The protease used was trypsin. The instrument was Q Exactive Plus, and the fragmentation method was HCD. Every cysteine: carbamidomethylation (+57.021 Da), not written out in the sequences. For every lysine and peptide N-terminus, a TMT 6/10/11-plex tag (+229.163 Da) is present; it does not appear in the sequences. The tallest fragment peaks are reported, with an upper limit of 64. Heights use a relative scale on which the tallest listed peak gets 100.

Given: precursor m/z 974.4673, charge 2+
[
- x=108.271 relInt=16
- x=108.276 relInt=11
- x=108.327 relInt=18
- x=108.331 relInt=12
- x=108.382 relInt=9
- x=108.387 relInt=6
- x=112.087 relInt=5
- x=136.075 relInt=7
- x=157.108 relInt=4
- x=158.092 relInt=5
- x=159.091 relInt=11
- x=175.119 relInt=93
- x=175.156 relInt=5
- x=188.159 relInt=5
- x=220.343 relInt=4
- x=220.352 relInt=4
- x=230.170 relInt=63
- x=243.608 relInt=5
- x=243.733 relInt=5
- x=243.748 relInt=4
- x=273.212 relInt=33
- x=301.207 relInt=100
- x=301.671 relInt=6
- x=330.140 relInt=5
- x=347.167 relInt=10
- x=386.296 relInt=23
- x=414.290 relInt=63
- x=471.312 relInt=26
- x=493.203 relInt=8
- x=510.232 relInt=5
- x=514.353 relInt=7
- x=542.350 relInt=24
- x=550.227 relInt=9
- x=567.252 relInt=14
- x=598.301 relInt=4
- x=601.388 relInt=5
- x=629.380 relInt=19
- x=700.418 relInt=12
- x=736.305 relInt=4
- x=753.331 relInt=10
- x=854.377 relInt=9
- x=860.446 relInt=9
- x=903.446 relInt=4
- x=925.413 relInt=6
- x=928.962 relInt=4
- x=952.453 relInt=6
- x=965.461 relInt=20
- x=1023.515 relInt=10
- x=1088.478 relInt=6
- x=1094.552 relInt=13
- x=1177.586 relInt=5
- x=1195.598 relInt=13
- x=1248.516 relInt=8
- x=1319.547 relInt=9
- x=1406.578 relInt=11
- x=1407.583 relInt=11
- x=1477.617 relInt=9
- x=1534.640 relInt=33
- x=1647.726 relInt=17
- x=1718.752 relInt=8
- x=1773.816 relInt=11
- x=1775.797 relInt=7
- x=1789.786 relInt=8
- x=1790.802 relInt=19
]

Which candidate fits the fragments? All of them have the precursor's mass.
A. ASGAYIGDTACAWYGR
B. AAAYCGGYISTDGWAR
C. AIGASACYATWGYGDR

The answer is C. b and y ions matched in the spectrum: 5 for A, 5 for B and 25 for C.

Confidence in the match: confident
Marked peaks: imm. R-NH3 112.087; imm. Y 136.075; y1-H2O 157.108; y1-NH3 158.092; imm. W 159.091; y1 175.119; whole tag 230.170; a1 273.212; b1 301.207; y3-NH3 330.140; y3 347.167; a2 386.296; b2 414.290; b3 471.312; y4-NH3 493.203; y4 510.232; a4 514.353; b4 542.350; y5-NH3 550.227; y5 567.252; a5 601.388; b5 629.380; b6 700.418; y6-NH3 736.305; y6 753.331; y7 854.377; b7 860.446; y8 925.413; precursor-H2O++ 965.461; b8 1023.515; y9 1088.478; b9 1094.552; b10-H2O 1177.586; b10 1195.598; y10 1248.516; y11 1319.547; y12 1406.578; y12 13C 1407.583; y13 1477.617; y14 1534.640; y15 1647.726; b15 1773.816